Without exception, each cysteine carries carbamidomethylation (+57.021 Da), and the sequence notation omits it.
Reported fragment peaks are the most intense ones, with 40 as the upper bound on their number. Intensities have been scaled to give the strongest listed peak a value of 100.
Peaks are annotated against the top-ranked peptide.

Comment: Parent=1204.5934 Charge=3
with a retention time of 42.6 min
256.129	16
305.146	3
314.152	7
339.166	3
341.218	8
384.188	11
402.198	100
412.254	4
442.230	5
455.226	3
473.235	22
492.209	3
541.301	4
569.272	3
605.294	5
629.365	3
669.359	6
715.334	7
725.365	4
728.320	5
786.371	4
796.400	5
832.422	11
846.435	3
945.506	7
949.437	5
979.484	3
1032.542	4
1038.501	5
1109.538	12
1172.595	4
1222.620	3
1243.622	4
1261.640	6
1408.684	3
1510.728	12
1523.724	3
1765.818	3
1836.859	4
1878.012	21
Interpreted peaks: [(256.129, "internal-PAS"), (305.146, "y3"), (341.218, "b3"), (384.188, "y4-H2O"), (402.198, "y4"), (412.254, "b4"), (442.230, "internal-QLAE"), (455.226, "y5-H2O"), (473.235, "y5"), (492.209, "internal-AEQY"), (541.301, "b5"), (669.359, "b6"), (715.334, "y8"), (786.371, "y9"), (832.422, "b7"), (945.506, "b8"), (949.437, "y10"), (1032.542, "b9"), (1172.595, "b11-H2O"), (1243.622, "b12-H2O"), (1261.640, "b12"), (1510.728, "y15")]
Peptide call: VQLAEQYLSSAALGDANADAIKQGTFYAGGQAPASQ
Conf.: 0.90
Elemental formula: C157H243N43O55 | Share of listed intensity explained: 72% | Cleavages seen: 15 of 35 | Measured neutral mass: 3610.758 Da | Stretches of unproven order: V1-L3, S10-A12, L13-I21, K22-F26, G29-Q31, A34-Q36

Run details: The sample: organism: Physcomitrella patens. Protease used: trypsin. Instrument of acquisition: Q Exactive.